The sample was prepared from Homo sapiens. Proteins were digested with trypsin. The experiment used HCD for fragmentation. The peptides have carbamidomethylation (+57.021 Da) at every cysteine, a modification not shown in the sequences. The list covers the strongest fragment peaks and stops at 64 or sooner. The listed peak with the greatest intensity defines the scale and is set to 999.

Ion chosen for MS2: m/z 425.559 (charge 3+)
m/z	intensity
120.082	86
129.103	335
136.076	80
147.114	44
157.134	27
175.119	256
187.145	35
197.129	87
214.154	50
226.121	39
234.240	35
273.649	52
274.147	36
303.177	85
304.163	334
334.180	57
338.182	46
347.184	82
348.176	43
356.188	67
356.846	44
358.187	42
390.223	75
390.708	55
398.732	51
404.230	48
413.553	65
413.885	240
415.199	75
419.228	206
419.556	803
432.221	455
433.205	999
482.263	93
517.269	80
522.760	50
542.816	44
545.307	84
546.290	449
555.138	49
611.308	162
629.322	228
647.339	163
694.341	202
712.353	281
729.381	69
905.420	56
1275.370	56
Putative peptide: QIKEETLEQ[Deamidated]R
P(correct): 0.99
Runners-up: -
Mods: deamidation on Q9; Elemental formula: C53H91N15O21; Monoisotopic mass: 1273.6514 Da; Cleavages seen: 7 of 9; Precursor neutral mass: 1273.655 Da; Stretches of unproven order: Q1-I2
Marked peaks:
  175.119 y1
  214.154 a2
  273.649 y4++
  304.163 y2
  356.188 b6-H2O++
  415.199 y3-H2O
  419.556 prec-H2O+++
  433.205 y3
  482.263 b4-NH3
  517.269 y8++
  546.290 y4
  611.308 b5-NH3
  629.322 y5-H2O
  647.339 y5
  712.353 b6-NH3
  729.381 b6
  905.420 y7